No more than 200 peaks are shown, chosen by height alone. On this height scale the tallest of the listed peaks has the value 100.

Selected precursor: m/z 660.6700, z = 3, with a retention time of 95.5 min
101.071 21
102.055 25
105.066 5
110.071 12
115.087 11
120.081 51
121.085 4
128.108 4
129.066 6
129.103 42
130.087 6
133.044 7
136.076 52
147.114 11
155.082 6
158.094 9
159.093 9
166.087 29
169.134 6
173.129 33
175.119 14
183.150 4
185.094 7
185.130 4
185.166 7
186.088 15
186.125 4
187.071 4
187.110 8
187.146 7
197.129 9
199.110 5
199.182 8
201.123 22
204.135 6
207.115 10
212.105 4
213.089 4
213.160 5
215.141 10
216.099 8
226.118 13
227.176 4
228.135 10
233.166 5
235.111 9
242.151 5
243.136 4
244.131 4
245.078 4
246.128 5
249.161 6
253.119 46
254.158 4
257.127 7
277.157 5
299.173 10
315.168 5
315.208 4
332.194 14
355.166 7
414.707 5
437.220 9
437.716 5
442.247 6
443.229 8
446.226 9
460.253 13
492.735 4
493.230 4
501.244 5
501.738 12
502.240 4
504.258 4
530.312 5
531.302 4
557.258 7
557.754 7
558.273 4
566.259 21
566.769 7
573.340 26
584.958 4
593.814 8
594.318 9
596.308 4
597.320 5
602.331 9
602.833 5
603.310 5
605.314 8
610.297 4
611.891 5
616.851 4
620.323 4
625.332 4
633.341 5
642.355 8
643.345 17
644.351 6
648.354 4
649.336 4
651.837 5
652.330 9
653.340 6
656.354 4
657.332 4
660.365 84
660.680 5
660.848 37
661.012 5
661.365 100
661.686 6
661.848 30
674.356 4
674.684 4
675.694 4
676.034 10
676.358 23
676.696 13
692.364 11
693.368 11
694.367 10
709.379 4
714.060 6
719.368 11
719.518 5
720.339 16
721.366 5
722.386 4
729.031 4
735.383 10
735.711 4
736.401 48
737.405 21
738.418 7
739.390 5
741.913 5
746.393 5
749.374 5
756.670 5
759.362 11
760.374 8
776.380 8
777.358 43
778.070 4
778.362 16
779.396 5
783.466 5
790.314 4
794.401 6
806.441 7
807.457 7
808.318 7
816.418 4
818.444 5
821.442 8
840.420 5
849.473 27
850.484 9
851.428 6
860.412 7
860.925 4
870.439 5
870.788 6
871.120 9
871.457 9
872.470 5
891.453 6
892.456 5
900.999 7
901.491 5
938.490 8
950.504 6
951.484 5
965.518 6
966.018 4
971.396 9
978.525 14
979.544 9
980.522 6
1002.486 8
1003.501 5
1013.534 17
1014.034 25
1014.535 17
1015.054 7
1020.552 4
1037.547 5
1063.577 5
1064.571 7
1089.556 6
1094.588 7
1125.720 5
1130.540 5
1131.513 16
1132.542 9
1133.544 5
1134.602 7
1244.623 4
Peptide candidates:
1. RPSYTN(deam)GPQEIYIQQGK, 90%
Chemical formula: C87H134N24O29; Theoretical neutral mass: 1978.9749 Da; Precursor neutral mass: 1978.988 Da; Stretches of unproven order: R1-P2, S3-Y4
Assignments:
  147.114 y1 +K
  204.135 y2 +G
  332.194 y3 +Q
  460.253 y4 +Q
  573.340 y5 +I
  736.401 y6 +Y
  849.473 y7 +I
  978.525 y8 +E
  602.331 y10++ +PQ
  254.158 b2 +RP
  504.258 b4 +SY
  605.314 b5 +T
  720.339 b6 +N(deam)
  777.358 b7 +G
  437.716 b8++ +P
  1002.486 b9 +Q
  501.738 b9++
  1131.513 b10 +E
  566.259 b10++
  129.103 y1-H2O
  130.087 y1-NH3
  186.125 y2-H2O
  187.110 y2-NH3
  315.168 y3-NH3
  443.229 y4-NH3
  719.368 y6-NH3
  1089.556 y9-NH3
  593.814 y10-NH3++
  492.735 b9-H2O++
  493.230 b9-NH3++
  557.258 b10-H2O++
  355.166 internal-PQE
  101.071 imm(Q)
  102.055 imm(E)
  136.076 imm(Y)
  502.240 b9++ isotope
  557.754 b10-H2O++ isotope
  594.318 y10-NH3++ isotope
  602.833 y10++ isotope
  737.405 y6 isotope
  778.362 b7 isotope
  850.484 y7 isotope

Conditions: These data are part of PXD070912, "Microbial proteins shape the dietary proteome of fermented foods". Sample conditions: material: tempeh; extract: SDS lysate, S-Trap tryptic peptides. Proteins were cut into peptides with trypsin. MS2 spectra: HCD, acquired on Orbitrap Exploris 480.